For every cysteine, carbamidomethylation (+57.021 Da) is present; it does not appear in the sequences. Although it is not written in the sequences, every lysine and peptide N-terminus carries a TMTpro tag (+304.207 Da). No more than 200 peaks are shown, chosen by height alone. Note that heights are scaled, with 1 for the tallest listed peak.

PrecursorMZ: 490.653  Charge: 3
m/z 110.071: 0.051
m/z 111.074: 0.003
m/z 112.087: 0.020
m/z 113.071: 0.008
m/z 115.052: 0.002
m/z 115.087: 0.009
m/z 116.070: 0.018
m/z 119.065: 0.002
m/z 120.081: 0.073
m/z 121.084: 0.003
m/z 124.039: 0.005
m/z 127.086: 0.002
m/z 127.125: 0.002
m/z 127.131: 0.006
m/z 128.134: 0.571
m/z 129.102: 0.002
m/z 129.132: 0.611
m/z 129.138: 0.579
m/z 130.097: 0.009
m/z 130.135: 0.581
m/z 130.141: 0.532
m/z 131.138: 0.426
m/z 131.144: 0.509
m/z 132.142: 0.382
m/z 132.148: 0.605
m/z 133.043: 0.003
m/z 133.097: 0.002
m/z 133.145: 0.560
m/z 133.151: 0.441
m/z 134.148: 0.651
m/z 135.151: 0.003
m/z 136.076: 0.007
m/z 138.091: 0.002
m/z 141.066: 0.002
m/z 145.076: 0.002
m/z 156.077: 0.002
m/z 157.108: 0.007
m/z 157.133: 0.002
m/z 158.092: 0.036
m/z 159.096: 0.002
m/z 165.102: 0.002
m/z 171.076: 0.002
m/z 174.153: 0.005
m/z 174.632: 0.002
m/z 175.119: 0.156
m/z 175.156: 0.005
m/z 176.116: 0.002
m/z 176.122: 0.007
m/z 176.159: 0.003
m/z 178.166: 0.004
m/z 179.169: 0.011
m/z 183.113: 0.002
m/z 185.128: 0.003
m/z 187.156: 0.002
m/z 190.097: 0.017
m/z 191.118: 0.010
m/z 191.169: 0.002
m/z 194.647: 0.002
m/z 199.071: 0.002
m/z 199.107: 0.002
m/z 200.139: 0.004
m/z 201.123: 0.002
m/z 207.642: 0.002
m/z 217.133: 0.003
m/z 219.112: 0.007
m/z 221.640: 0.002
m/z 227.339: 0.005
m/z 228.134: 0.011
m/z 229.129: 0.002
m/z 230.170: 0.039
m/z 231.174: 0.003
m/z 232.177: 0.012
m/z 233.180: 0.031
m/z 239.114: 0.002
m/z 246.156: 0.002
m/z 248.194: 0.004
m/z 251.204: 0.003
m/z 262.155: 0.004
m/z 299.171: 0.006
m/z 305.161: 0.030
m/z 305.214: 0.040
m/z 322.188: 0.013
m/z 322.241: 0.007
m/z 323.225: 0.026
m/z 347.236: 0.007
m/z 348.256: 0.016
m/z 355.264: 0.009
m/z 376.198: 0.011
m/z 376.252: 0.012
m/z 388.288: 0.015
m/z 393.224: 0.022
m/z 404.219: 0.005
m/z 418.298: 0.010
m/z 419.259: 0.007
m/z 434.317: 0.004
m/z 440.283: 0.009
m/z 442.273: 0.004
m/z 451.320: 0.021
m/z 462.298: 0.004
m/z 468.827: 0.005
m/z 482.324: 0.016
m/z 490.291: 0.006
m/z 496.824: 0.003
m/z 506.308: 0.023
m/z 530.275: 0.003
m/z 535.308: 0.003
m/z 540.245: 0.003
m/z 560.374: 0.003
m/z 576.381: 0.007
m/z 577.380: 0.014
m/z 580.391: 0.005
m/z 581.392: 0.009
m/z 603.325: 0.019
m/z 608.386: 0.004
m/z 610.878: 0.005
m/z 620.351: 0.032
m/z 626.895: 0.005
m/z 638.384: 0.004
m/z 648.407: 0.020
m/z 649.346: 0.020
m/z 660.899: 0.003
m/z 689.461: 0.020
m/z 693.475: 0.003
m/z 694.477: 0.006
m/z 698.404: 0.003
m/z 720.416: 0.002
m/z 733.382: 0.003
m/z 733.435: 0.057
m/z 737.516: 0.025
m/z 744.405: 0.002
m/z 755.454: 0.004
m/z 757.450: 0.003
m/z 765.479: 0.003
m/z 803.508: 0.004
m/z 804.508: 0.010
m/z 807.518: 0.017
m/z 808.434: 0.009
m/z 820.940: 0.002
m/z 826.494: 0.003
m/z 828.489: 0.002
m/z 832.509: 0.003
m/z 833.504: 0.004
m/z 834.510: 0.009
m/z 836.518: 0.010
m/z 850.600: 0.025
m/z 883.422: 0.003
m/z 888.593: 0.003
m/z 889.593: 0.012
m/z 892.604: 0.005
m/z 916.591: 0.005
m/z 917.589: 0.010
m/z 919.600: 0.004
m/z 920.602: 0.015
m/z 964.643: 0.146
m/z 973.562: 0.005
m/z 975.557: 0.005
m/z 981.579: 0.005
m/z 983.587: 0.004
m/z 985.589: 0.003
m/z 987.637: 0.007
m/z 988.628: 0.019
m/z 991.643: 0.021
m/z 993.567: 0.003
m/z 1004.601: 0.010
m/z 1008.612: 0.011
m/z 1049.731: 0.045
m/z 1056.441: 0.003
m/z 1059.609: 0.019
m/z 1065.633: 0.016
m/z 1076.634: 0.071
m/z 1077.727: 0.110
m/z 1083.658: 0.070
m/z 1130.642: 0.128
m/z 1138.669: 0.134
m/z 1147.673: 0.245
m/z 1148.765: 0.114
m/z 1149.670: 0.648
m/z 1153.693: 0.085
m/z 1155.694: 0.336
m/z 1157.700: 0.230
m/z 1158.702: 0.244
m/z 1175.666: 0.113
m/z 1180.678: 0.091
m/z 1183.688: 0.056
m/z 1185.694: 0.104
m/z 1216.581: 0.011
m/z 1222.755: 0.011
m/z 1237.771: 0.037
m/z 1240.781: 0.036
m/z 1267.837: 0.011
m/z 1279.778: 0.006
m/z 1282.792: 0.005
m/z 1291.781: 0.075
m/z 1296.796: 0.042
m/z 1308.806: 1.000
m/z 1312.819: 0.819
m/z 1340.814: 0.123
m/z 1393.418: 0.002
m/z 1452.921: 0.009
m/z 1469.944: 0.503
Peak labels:
112.09 imm R-NH3
120.08 imm F
121.08 imm F isotope
127.13 reporter ion
127.13 reporter ion
128.13 reporter ion
129.13 reporter ion
129.14 reporter ion
130.14 reporter ion
130.14 reporter ion
131.14 reporter ion
131.14 reporter ion
132.14 reporter ion
132.15 reporter ion
133.15 reporter ion
133.15 reporter ion
134.15 reporter ion
135.15 reporter ion
157.11 y1-H2O
158.09 y1-NH3
159.10 y1-NH3 isotope
175.12 y1
176.12 y1 isotope
305.16 y2-NH3
305.21 whole tag
322.19 y2
376.20 y3-NH3
393.22 y3
506.31 y4
603.33 y5-NH3
620.35 y5
733.44 y6
737.52 b1
850.60 b2
964.64 b3
1049.73 a4
1077.73 b4
1148.77 b5
1469.94 precursor
Candidate sequences:
1. KLNLAFR - high
PTMs: only the fixed ones
Chemical formula: C56[13C]14H118N14[15N]4O15
Theoretical neutral mass: 1468.9375 Da
Intensity explained: 58%
Bonds covered: 6 of 6
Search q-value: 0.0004
Observed mass: 1468.937 Da
Residues the ladder does not order: none

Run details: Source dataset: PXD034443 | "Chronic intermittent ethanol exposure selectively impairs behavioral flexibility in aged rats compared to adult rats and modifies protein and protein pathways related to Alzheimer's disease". Organism of origin: Rattus norvegicus. The sample: material: hippocampus; time: aged (70 weeks old at start); tmt mix: ethanol gavage and water gavage rats; fraction: 2. The sample was digested using trypsin. Measurements were performed with Q Exactive HF as the instrument.